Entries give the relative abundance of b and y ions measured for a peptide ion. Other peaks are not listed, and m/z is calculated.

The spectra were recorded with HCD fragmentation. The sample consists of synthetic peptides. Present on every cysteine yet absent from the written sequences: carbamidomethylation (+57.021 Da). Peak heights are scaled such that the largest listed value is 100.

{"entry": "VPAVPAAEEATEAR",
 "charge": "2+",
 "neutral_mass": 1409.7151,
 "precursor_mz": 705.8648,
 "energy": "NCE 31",
 "peakList": {"175.119": [6.06, "y1"], "197.128": [9.78, "b2"], "246.156": [3.02, "y2"], "268.166": [55.76, "b3"], "367.234": [19.30, "b4"], "476.246": [2.37, "y4"], "522.751": [18.48, "y10(2+)"], "547.283": [3.63, "y5"], "572.286": [4.15, "y11(2+)"], "656.331": [5.53, "y13(2+)"], "676.326": [3.32, "y6"], "805.369": [6.15, "y7"], "876.406": [5.27, "y8"], "1044.496": [100.00, "y10"], "1143.564": [2.60, "y11"], "1214.601": [5.90, "y12"]}}

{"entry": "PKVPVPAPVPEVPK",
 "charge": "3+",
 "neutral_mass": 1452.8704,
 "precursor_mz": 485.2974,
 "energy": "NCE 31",
 "peakList": {"147.113": [3.88, "y1"], "211.642": [1.10, "b4(2+)"], "226.155": [13.68, "b2"], "244.166": [35.16, "y2"], "261.176": [1.77, "b5(2+)"], "285.168": [11.72, "y5(2+)"], "309.702": [9.36, "b6(2+)"], "325.223": [11.14, "b3"], "343.234": [9.44, "y3"], "345.221": [8.40, "b7(2+)"], "383.229": [20.25, "y7(2+)"], "393.747": [8.75, "b8(2+)"], "418.747": [0.75, "y8(2+)"], "422.276": [12.39, "b4"], "443.281": [0.78, "b9(2+)"], "467.274": [4.01, "y9(2+)"], "472.277": [1.47, "y4"], "521.345": [19.51, "b5"], "565.334": [0.73, "y11(2+)"], "569.329": [100.00, "y5"], "618.397": [5.74, "b6"], "668.398": [6.35, "y6"], "689.434": [19.36, "b7"], "765.451": [60.60, "y7"], "836.488": [7.64, "y8"], "885.556": [1.80, "b9"], "933.540": [7.15, "y9"]}}

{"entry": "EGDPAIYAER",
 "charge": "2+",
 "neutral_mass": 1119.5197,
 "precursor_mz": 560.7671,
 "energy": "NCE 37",
 "peakList": {"175.119": [29.00, "y1"], "187.071": [1.94, "b2"], "302.098": [4.56, "b3"], "304.162": [6.15, "y2"], "326.177": [0.39, "y5(2+)"], "375.199": [25.34, "y3"], "399.151": [0.57, "b4"], "410.222": [16.47, "y7(2+)"], "470.188": [3.65, "b5"], "496.246": [0.50, "y9(2+)"], "538.262": [100.00, "y4"], "583.272": [1.16, "b6"], "651.346": [62.94, "y5"], "722.383": [46.70, "y6"], "819.436": [49.32, "y7"], "934.463": [1.83, "y8"], "991.484": [1.79, "y9"]}}